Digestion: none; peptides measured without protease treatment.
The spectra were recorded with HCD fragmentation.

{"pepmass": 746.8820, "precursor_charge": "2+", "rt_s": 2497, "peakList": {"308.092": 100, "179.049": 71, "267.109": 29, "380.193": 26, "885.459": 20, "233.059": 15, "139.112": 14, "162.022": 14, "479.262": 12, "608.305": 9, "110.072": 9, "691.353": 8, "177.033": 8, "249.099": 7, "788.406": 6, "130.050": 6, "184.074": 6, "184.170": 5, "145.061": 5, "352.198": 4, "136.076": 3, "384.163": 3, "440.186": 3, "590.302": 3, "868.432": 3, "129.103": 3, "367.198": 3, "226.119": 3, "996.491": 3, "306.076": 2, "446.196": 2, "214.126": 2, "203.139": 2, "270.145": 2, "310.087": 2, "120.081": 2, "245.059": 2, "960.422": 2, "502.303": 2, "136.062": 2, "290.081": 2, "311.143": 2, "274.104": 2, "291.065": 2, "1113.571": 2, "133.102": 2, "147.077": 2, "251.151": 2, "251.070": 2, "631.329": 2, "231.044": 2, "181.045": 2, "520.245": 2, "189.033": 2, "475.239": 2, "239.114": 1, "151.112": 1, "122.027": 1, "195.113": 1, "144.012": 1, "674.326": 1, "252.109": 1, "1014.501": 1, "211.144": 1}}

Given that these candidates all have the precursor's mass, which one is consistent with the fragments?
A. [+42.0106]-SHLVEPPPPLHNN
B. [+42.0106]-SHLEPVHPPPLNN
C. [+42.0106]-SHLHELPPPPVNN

Result: A, [+42.0106]-SHLVEPPPPLHNN. Counting the matched b and y ions gives 11 for A, 5 for B and 4 for C.

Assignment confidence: 99%
Peak annotations: 110.072: immonium H, 130.050: b1, 239.114: a2, 249.099: b2-18, 267.109: b2, 352.198: a3, 380.193: b3, 384.163: y3, 479.262: b4, 502.303: PPPPL internal, 608.305: b5, 674.326: y6-17, 691.353: y6, 788.406: y7, 868.432: y8-17, 885.459: y8, 996.491: y9-18, 1014.501: y9, 1113.571: y10